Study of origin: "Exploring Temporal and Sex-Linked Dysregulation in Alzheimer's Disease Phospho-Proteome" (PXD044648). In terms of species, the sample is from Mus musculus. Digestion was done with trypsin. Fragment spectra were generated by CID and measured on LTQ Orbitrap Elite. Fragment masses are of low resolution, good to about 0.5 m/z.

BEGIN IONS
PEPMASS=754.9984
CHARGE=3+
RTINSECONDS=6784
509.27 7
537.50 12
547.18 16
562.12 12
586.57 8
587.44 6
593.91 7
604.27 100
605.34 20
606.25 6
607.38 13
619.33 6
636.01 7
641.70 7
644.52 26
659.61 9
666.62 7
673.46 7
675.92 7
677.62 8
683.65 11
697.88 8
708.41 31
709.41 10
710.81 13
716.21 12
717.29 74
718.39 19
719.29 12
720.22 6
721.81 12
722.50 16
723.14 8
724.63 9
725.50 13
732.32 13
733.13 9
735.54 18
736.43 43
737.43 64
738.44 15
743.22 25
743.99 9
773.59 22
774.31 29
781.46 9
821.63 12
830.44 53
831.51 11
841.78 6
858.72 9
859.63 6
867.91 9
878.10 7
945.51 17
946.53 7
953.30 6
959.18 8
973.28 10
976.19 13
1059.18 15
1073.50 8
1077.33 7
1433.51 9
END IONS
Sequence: SS(ph)SS(ph)PELQTLQDILGDLGDK (0.25) / S(ph)SSS(ph)PELQTLQDILGDLGDK (0.25) / SSS(ph)S(ph)PELQTLQDILGDLGDK (0.25) / S(ph)S(ph)SSPELQTLQDILGDLGDK (0.10) / something unlisted (0.15)
These differ only in where the modification sits.
Neutral mass: 2261.973 Da
Interpreted peaks, assuming the first: y5 = 547.18, y6 +G = 604.27, y8 +IL = 830.44, y9 +D = 945.51, y10 +Q = 1073.50, y10++ = 537.50, y11++ +L = 593.91, y12++ +T = 644.52, y13++ +Q = 708.41, y16++ +PEL = 878.10, b4 = 509.27, b8 = 976.19, b9 +T = 1077.33, b11++ +LQ = 659.61, b12 +D = 1433.51, b15++ +ILG = 858.72, b17++ +DL = 973.28, b8-NH3 = 959.18, b14-H3PO4++ = 781.46, y7 or b12++ = 717.29, b19++ or b9-H2O = 1059.18, precursor-H3PO4+++ = 722.50, y6 13C = 605.34, y8 13C = 831.51, y9 13C = 946.53